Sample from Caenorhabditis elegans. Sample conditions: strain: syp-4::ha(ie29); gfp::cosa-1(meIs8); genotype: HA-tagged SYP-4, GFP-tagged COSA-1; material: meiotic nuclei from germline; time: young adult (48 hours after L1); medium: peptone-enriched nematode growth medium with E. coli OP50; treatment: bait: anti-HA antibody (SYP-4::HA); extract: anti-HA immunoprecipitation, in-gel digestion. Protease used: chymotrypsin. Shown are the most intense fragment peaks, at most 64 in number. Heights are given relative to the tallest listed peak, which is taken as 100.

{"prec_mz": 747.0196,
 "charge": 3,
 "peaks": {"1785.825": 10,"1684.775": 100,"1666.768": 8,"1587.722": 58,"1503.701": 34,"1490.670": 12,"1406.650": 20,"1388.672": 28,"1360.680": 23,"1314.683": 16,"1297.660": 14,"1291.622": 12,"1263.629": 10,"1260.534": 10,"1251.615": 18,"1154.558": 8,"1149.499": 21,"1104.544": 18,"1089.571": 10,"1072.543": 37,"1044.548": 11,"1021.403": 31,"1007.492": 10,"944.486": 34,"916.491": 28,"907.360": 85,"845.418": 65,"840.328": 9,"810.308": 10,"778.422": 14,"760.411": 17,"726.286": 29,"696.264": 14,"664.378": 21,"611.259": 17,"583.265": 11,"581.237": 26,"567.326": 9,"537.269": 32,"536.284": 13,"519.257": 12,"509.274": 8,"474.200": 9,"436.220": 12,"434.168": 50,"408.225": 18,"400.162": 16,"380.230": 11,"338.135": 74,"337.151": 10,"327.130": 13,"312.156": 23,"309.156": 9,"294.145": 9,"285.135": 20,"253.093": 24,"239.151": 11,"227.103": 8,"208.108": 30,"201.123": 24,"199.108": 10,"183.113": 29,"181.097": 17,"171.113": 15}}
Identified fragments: 1684.78 = y15; 907.36 = y7; 338.14 = b3-17; 845.42 = b9-18; 1587.72 = y14; 434.17 = y3; 1072.54 = b11-18; 944.49 = b10-18; 537.27 = b5-18; 1021.40 = y8; 208.11 = b2-18; 726.29 = internal PNDFHD; 183.11 = internal VT-18; 581.24 = y4; 201.12 = internal VT; 253.09 = internal HD; 1149.50 = y9; 285.14 = internal FH; 408.23 = internal PPGGV; 611.26 = internal PNDFH; 181.10 = internal TP-18; 1314.68 = b13-18; 400.16 = internal DFH; 171.11 = internal TP-28; 696.26 = y5; 536.28 = internal PPGGVQ; 327.13 = internal PND; 436.22 = b4-18; 1490.67 = y13; 810.31 = y6; 1260.53 = y10-17; 199.11 = internal TP; 337.15 = b3-18; 1785.83 = y16; 309.16 = internal PPGG; 567.33 = internal PGGVQK; 474.20 = internal PNDF; 1666.77 = y15-18; 227.10 = internal PE
Best match: QPEVTPPGGVQKNPNDFHDY 99%
Mods: none
Molecular formula: C99H143N27O33
Error: +1.3 ppm
From protein: Large ribosomal subunit protein bL9m (mrpl-9, Q95X39)
Position in protein: 30-49
Protein's organism: Caenorhabditis elegans
Measured neutral mass: 2238.037 Da
Stretches of unproven order: Q1-V4, G8-Q11, H18-Y20